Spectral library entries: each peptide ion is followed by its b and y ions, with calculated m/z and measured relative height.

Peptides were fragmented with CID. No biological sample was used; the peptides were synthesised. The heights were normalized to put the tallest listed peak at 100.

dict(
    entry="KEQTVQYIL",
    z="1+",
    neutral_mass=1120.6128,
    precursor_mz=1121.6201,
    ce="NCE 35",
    mz=[993.525, 990.525, 877.441, 864.483, 736.424, 714.378, 635.376, 586.320, 536.308, 487.251, 408.249, 386.203],
    intensity=[1, 100, 32, 1, 1, 12, 1, 15, 1, 1, 1, 2],
    label=["y8", "b8", "b7", "y7", "y6", "b6", "y5", "b5", "y4", "b4", "y3", "b3"]
)

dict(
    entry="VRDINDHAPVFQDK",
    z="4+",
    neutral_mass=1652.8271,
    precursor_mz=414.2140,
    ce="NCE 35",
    mz=[941.484, 921.454, 850.417, 804.425, 733.388, 699.836, 696.855, 642.323, 636.335, 632.825, 598.331, 585.781, 559.291, 537.267, 528.759, 509.757, 503.248, 484.288, 471.246, 466.893, 464.905, 461.230, 428.551, 425.712, 422.219, 402.716, 390.856, 390.198, 373.196, 371.204, 367.198, 357.182, 352.842, 340.174, 307.823, 299.669, 284.144, 269.137, 262.140, 256.177, 242.648, 195.603, 186.106, 147.113, 131.574],
    intensity=[1, 1, 1, 1, 1, 1, 1, 1, 1, 6, 1, 6, 100, 45, 3, 40, 7, 1, 1, 2, 1, 20, 2, 1, 1, 5, 7, 30, 22, 4, 2, 2, 1, 5, 1, 2, 1, 21, 5, 1, 1, 2, 1, 4, 1],
    label=["y8", "b8", "b7", "y7", "y6", "y12^2", "b12^2", "y11^2", "y5", "b11^2", "b5", "y10^2", "b10^2", "y4", "y9^2", "b9^2", "b13^3", "b4", "y8^2", "y12^3", "b12^3", "b8^2", "y11^3", "b7^2", "b11^3", "y7^2", "y10^3", "y3", "b10^3", "b3", "y6^2", "b6^2", "y9^3", "b9^3", "b8^3", "b5^2", "b7^3", "y4^2", "y2", "b2", "b4^2", "y3^2", "b3^2", "y1", "y2^2"]
)

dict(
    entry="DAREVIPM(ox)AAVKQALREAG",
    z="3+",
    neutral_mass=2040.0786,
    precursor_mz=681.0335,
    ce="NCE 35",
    mz=[1357.726, 1297.693, 1260.673, 1169.598, 1113.637, 1070.530, 1042.600, 999.493, 983.531, 971.563, 963.533, 948.012, 928.456, 928.015, 883.491, 872.495, 849.964, 805.440, 785.443, 781.420, 748.898, 744.400, 735.909, 713.380, 684.367, 679.366, 649.350, 630.840, 616.341, 585.303, 571.283, 557.322, 545.304, 535.769, 521.804, 500.250, 486.285, 472.215, 464.731, 436.751, 432.220, 391.214, 372.704, 343.172, 342.687, 308.674, 286.145, 276.119, 273.156, 216.614],
    intensity=[1, 2, 1, 19, 7, 14, 11, 7, 2, 29, 2, 3, 21, 7, 7, 72, 9, 5, 8, 8, 4, 100, 7, 10, 47, 1, 13, 7, 54, 10, 29, 8, 24, 21, 7, 26, 15, 7, 9, 15, 17, 7, 2, 4, 2, 1, 1, 2, 1, 1],
    label=["y13", "b12", "y12", "b11", "y11", "b10", "y10", "b9", "b18^2", "y9", "y18^2", "b17^2", "b8", "y17^2", "b16^2", "y8", "y16^2", "b15^2", "y15^2", "b7", "b14^2", "y7", "y14^2", "b13^2", "b6", "y13^2", "b12^2", "y12^2", "y6", "b11^2", "b5", "y11^2", "y5", "b10^2", "y10^2", "b9^2", "y9^2", "b4", "b8^2", "y8^2", "y4", "b7^2", "y7^2", "b3", "b6^2", "y6^2", "b5^2", "y3", "y5^2", "y4^2"]
)

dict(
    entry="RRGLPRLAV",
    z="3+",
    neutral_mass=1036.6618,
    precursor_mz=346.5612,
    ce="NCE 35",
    mz=[736.469, 725.467, 668.445, 580.368, 555.361, 483.315, 460.799, 458.309, 441.288, 425.280, 370.231, 368.738, 363.237, 334.726, 313.210, 302.207, 278.184, 242.161, 229.658, 189.123, 185.619, 157.108, 118.086],
    intensity=[1, 18, 10, 6, 98, 5, 100, 7, 13, 7, 6, 40, 1, 38, 3, 34, 65, 32, 5, 23, 66, 36, 47],
    label=["b6", "y7", "y6", "b5", "y5", "b4", "b8^2", "y4", "y8^2", "b7^2", "b3", "b6^2", "y7^2", "y6^2", "b2", "y3", "y5^2", "b4^2", "y4^2", "y2", "b3^2", "b2^2", "y1"]
)

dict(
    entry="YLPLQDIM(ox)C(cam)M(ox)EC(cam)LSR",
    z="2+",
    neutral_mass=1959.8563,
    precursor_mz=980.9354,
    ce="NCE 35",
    mz=[1786.752, 1699.720, 1684.716, 1587.663, 1586.636, 1474.579, 1426.605, 1346.521, 1297.562, 1231.494, 1150.527, 1118.410, 990.496, 971.374, 899.404, 842.862, 811.344, 794.335, 737.793, 730.377, 673.764, 664.308, 616.251, 615.350, 559.708, 535.266, 487.292, 486.191, 375.235, 374.207, 277.155],
    intensity=[1, 1, 2, 1, 1, 3, 1, 8, 1, 4, 1, 7, 1, 6, 1, 100, 15, 1, 2, 1, 1, 1, 1, 1, 1, 2, 1, 1, 1, 1, 1],
    label=["b14", "b13", "y13", "y12", "b12", "y11", "b11", "y10", "b10", "y9", "b9", "y8", "b8", "y7", "y14^2", "y13^2", "y6", "y12^2", "y11^2", "b6", "y10^2", "y5", "y9^2", "b5", "y8^2", "y4", "b4", "y7^2", "y3", "b3", "b2"]
)

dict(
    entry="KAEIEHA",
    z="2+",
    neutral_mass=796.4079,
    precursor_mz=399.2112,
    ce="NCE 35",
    mz=[708.367, 669.320, 598.283, 571.309, 469.241, 442.266, 356.156, 354.687, 335.164, 329.182, 286.158, 227.114, 200.139],
    intensity=[1, 39, 21, 13, 5, 10, 29, 100, 2, 2, 8, 12, 2],
    label=["b6", "y6", "y5", "b5", "y4", "b4", "y3", "b6^2", "y6^2", "b3", "b5^2", "y2", "b2"]
)

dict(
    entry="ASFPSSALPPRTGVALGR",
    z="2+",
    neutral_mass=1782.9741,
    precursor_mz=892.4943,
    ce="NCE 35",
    mz=[1625.912, 1609.870, 1552.848, 1478.844, 1439.764, 1381.791, 1368.727, 1294.759, 1269.659, 1212.637, 1207.727, 1136.690, 1111.589, 1023.606, 955.488, 926.553, 858.436, 856.976, 829.500, 813.460, 805.438, 776.928, 761.383, 739.926, 720.386, 691.399, 673.399, 648.299, 647.883, 635.333, 604.367, 577.262, 572.352, 568.849, 556.298, 515.330, 512.307, 490.230, 463.780, 416.262, 403.198, 345.224, 306.145],
    intensity=[2, 35, 4, 7, 7, 8, 14, 6, 4, 18, 7, 9, 24, 52, 2, 9, 14, 20, 12, 60, 9, 9, 23, 100, 6, 7, 46, 19, 13, 3, 10, 7, 24, 24, 1, 5, 89, 2, 1, 13, 3, 6, 6],
    label=["y16", "b17", "b16", "y15", "b15", "y14", "b14", "y13", "b13", "b12", "y12", "y11", "b11", "y10", "b10", "y9", "b9", "y17^2", "y8", "y16^2", "b17^2", "b16^2", "b8", "y15^2", "b15^2", "y14^2", "y7", "b7", "y13^2", "b13^2", "y12^2", "b6", "y6", "y11^2", "b11^2", "y5", "y10^2", "b5", "y9^2", "y4", "b4", "y3", "b3"]
)

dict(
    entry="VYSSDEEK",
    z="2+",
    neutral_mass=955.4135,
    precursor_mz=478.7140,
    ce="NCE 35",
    mz=[857.352, 810.315, 694.289, 681.273, 607.257, 552.230, 520.225, 437.203, 429.180, 405.198, 350.171, 347.648, 304.132, 276.155, 263.139, 147.113],
    intensity=[11, 2, 100, 2, 6, 2, 3, 7, 5, 4, 5, 1, 3, 5, 25, 1],
    label=["y7", "b7", "y6", "b6", "y5", "b5", "y4", "b4", "y7^2", "y3", "b3", "y6^2", "y5^2", "y2", "b2", "y1"]
)

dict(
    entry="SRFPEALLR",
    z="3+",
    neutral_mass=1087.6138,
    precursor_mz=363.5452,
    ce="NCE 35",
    mz=[801.425, 688.341, 617.304, 601.367, 501.298, 488.262, 472.324, 457.758, 423.248, 401.287, 401.216, 391.209, 349.713, 344.674, 309.156, 301.187, 288.203, 244.634, 244.140, 236.666, 201.147, 196.108, 175.119, 144.605],
    intensity=[1, 9, 15, 3, 1, 3, 67, 6, 4, 100, 100, 17, 9, 76, 80, 3, 45, 17, 17, 23, 18, 1, 7, 1],
    label=["b7", "b6", "b5", "y5", "y8^2", "b4", "y4", "b8^2", "y7^2", "y3", "b7^2", "b3", "y6^2", "b6^2", "b5^2", "y5^2", "y2", "b4^2", "b2", "y4^2", "y3^2", "b3^2", "y1", "y2^2"]
)